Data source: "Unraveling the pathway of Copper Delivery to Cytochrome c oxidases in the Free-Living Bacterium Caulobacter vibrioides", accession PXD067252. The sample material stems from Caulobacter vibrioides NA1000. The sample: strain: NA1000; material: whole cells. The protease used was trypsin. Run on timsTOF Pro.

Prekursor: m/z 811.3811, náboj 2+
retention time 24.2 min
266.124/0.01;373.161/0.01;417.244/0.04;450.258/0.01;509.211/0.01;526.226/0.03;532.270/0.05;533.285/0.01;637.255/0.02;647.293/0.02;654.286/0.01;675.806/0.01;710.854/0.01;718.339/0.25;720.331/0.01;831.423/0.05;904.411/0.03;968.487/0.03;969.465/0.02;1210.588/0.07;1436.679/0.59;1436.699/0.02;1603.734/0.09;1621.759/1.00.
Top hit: GQPENGAHLADDLER - very high, 99%
Mods: none | Monoisotopic mass: 1620.7492 Da | Error: -1.0 ppm | Bonds covered: 9 of 14 | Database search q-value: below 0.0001 | Source protein: Omega-aminotransferase (aptA, Q9A3Q9) | Residues: 189-203 | Organism: Caulobacter vibrioides
Interpreted peaks:
  417.244 y3
  532.270 y4
  647.293 y5
  718.339 y6
  831.423 y7
  968.487 y8
  1210.588 y11
  1436.679 y13
  526.226 b5
  654.286 b7
  904.411 b9
  637.255 b7-NH3
  1621.759 prec
  266.124 int. GAH